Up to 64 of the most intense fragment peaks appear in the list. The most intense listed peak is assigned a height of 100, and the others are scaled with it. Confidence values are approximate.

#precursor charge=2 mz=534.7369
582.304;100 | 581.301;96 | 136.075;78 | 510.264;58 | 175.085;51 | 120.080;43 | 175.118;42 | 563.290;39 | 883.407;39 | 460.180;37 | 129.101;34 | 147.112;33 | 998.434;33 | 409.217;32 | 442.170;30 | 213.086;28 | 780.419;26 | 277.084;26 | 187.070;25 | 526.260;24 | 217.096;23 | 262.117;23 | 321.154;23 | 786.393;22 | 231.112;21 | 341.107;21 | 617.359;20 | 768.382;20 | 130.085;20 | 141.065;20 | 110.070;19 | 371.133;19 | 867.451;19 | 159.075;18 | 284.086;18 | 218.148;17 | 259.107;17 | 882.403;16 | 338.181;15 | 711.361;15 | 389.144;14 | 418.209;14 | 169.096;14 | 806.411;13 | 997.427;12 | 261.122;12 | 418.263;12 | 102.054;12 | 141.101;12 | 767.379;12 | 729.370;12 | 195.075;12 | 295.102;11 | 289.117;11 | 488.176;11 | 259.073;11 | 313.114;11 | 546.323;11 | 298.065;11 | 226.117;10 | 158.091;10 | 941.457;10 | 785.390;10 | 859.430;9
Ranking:
  ADD[-18.0106]GFATAYR (0.90)
Modifications: dehydration on D3
Formula: C47H65N13O16
Precursor mass error: -7.5 ppm
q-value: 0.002
Protein match: Dipeptidyl-peptidase (Fjoh_0416, A5FMW8)
Taxon: Flavobacterium johnsoniae
Precursor neutral mass: 1067.459 Da
Annotated peaks: 120.08: imm(F), 136.08: imm(Y), 158.09: y1-NH3, 159.08: a2, 175.12: y1, 187.07: b2, 284.09: b3, 313.11: a4, 321.15: y2-NH3, 338.18: y2, 341.11: b4, 409.22: y3, 460.18: a5, 488.18: b5, 510.26: y4, 563.29: y5-H2O, 581.30: y5, 767.38: y7-H2O, 785.39: y7, 882.40: y8, 997.43: y9

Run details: Source organism: Flavobacterium johnsoniae UW101. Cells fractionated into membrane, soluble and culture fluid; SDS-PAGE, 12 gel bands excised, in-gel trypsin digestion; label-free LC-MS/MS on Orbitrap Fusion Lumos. Conditions of this sample: strain: UW101; material: soluble fraction; extract: SDS-PAGE gel bands, trypsin digest. Enzymatic digestion was performed using trypsin. The peptides were measured on Orbitrap Fusion Lumos.